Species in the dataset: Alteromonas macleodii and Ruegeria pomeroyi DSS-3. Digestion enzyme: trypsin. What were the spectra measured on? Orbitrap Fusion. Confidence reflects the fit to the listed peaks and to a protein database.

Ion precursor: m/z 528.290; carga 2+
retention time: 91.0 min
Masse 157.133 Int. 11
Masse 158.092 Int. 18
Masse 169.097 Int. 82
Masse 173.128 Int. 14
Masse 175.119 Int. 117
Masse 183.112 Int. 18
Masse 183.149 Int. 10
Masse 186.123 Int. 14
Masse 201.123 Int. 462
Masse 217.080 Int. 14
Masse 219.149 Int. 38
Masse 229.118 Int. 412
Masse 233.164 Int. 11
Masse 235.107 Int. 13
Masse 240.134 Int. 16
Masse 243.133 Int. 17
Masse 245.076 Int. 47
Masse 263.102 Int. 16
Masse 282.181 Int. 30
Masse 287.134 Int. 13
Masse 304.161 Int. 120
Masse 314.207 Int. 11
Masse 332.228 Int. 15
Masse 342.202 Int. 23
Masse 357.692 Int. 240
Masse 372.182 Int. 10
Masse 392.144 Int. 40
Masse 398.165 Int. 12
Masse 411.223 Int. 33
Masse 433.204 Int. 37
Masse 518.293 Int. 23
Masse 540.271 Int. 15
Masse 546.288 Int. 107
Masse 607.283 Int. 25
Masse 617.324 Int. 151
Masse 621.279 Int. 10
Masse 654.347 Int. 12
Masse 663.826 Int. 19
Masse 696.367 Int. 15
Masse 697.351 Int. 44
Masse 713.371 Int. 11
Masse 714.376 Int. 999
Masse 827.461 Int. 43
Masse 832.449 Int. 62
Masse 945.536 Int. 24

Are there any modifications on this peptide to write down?
No.

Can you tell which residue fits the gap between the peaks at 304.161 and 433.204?
The separation is 129.043, consistent with glutamate (E) at residue mass 129.043.

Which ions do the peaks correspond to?
175.119 y1+; 304.161 y2+; 433.204 y3+; 546.288 y4+; 617.324 y5+; 714.376 y6+; 357.692 y6++; 827.461 y7+; 229.118 b2+; 342.202 b3+; 158.092 y1-NH3+; 287.134 y2-NH3+; 696.367 y6-H2O+; 697.351 y6-NH3+; 201.123 a2+; 314.207 a3+; 169.097 int. PA; 243.133 int. LE; 282.181 int. IPA; 411.223 int. PALE

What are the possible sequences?
DLIPALEER
How sure: secure
Looks chimeric with: VFDEFIGGSLGEGKK (3+, m/z 528.27): 332.228 y3+; 518.293 y5+; 832.449 y9+; 945.536 y10+